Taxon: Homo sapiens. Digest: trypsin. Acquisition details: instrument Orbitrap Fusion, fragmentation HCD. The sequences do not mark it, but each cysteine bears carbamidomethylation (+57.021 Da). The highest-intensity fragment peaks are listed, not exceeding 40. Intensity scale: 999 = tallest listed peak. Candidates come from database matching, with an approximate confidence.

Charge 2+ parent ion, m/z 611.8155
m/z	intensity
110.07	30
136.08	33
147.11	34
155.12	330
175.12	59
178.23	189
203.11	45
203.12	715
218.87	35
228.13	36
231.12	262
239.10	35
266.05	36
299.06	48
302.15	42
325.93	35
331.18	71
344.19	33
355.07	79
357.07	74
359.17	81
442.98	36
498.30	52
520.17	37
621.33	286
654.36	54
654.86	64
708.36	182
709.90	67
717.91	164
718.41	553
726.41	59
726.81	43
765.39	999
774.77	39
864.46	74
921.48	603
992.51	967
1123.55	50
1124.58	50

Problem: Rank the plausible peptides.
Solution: VMAGVGSPYVSR - firm, 99%

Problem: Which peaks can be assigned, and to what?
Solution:
Imm-Y	136.08
y1	175.12
a2	203.12
internal-AGV	228.13
b2	231.12
b3	302.15
a4	331.18
y3-NH3	344.19
b4	359.17
y5	621.33
y6	708.36
y7	765.39
y8	864.46
y9	921.48
y10	992.51
y11	1123.55